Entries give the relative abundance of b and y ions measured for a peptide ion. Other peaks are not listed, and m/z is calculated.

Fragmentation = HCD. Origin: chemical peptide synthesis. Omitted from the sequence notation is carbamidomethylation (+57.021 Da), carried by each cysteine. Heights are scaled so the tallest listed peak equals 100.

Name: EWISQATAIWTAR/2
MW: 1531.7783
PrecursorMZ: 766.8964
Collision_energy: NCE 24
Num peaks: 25
175.119 4 y1
246.156 7 y2
316.129 72 b2
347.204 20 y3
429.213 20 b3
509.277 3 y9 2+
516.245 6 b4
533.283 49 y4
552.793 4 y10 2+
609.336 5 y11 2+
644.304 5 b5
646.367 25 y5
702.375 2 y12 2+
715.341 9 b6
717.404 29 y6
816.389 3 b7
818.452 56 y7
887.426 4 b8
889.489 70 y8
1000.510 7 b9
1017.548 31 y9
1104.580 100 y10
1186.589 2 b10
1217.664 35 y11
1287.637 1 b11

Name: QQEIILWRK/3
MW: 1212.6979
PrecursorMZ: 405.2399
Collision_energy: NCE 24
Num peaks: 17
147.113 3 y1
245.150 8 y3 2+
257.124 3 b2
301.692 44 y4 2+
303.214 9 y2
358.234 48 y5 2+
386.167 6 b3
414.776 28 y6 2+
479.298 50 y7 2+
489.293 82 y3
499.251 16 b4
543.327 7 y8 2+
602.377 100 y4
612.335 6 b5
715.461 23 y5
828.545 2 y6
957.588 1 y7

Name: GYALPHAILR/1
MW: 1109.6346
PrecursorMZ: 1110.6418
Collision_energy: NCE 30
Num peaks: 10
175.119 40 y1
288.203 16 y2
292.129 28 b3
401.287 15 y3
472.324 17 y4
639.325 27 b6
706.436 54 y6
710.362 95 b7
823.446 100 b8
936.530 75 b9

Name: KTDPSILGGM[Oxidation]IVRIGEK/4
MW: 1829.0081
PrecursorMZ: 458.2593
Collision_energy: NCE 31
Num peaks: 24
147.113 46 y1
173.092 2 b3 2+
230.150 2 b2
276.155 3 y2
333.177 8 y3
345.177 14 b3
351.219 3 y6 2+
359.202 3 y10 3+
396.897 6 y11 3+
407.761 3 y7 2+
446.261 10 y4
481.279 6 y8 2+
509.789 14 y9 2+
529.262 32 b5
534.296 5 y15 3+
538.300 100 y10 2+
594.842 48 y11 2+
602.362 13 y5
642.346 41 b6
651.384 3 y12 2+
701.430 16 y6
743.427 5 y14 2+
814.515 8 y7
1075.593 3 y10

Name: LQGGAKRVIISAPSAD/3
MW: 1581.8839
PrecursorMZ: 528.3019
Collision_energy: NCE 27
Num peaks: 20
134.045 66 y1
205.082 34 y2
242.150 18 b2
292.114 2 y3
299.171 2 b3
389.167 14 y4
460.204 1 y5
462.293 2 b9 2+
518.835 5 b10 2+
562.351 7 b11 2+
597.870 74 b12 2+
646.396 15 b13 2+
671.378 4 y14 2+
689.912 100 b14 2+
711.426 11 b7
725.430 40 b15 2+
923.578 1 b9
1036.663 3 b10
1123.695 1 b11
1194.732 4 b12